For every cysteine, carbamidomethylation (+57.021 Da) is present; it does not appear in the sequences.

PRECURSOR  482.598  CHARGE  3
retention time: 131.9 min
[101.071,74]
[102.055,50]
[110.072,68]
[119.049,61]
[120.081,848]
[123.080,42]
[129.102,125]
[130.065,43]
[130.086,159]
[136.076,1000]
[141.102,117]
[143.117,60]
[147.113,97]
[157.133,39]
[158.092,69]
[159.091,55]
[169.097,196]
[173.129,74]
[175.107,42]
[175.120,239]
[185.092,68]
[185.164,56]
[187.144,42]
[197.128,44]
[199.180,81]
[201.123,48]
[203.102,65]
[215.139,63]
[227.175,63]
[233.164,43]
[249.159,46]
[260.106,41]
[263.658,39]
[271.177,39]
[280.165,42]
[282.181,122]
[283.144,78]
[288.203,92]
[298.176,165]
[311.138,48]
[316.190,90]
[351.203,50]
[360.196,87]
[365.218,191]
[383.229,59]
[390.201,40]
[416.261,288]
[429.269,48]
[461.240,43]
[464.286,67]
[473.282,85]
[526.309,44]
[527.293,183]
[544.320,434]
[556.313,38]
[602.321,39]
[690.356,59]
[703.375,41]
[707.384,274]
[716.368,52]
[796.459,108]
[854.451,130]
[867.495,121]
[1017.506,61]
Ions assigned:
Imm-Y	136.076
Imm-F	120.081
y_4	544.320
y_3	416.261
y_5	707.384
y_1	175.120
y_4-NH3	527.293
b_3-H2O	298.176
y_6	854.451
y_2	288.203
b_3	316.190
internal LL-CO	199.180
internal YF-CO	283.144
Imm-Q	101.071
y_1-NH3	158.092
b_2-H2O	185.092
b_2	203.102
internal LL	227.175
internal TL	215.139
y_7	1017.506
y_5-NH3	690.356
b_4	429.269
internal YF	311.138
internal TL-H2O	197.128
y_4-H2O	526.309
a_2	175.107
internal TL-CO	187.144
y_2-NH3	271.177
Sequence: TTLLYFYQQLR (prob. 0.99)
Theoretical neutral mass: 1444.7715 Da | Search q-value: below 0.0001 | Species: Mus musculus | Stretches of unproven order: none

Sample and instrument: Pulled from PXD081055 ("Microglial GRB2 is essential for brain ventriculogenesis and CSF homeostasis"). The sample was obtained from Mus musculus. Experimental condition: material: whole brain; genotype: microglia-specific Grb2 knockout (Cx3cr1-Cre Grb2 fl/fl); health: hydrocephalus. Cleaved with trypsin. Fragmentation: HCD; instrument: Q Exactive Plus.